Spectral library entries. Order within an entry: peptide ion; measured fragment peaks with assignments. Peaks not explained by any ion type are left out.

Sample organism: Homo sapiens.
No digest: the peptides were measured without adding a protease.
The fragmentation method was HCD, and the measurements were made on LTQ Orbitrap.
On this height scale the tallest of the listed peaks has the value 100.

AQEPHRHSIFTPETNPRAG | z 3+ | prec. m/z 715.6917
110.071 5 imm. H
183.076 8 b2-NH3
200.102 28 b2
227.101 6 int. EP
329.143 9 b3
400.228 9 y4
421.210 21 y8++
428.710 8 b7++
463.220 16 b8-H2O++
471.734 7 y9++
472.226 35 b8++
514.269 6 y5
519.763 17 b9-H2O++
528.768 17 b9++
602.302 19 b10++
615.318 16 y6
643.820 27 b11-H2O++
652.827 14 b11++
709.683 10 precursor-H2O+++
719.355 7 b6
744.358 13 y7
841.413 100 y8
856.409 4 b7
908.959 43 y16++
942.459 27 y9
964.480 4 y17-H2O++
973.482 11 y17++
1056.531 6 b9
1089.526 31 y10
1202.612 5 y11
1286.625 5 b11-H2O
Assignment confidence: 99%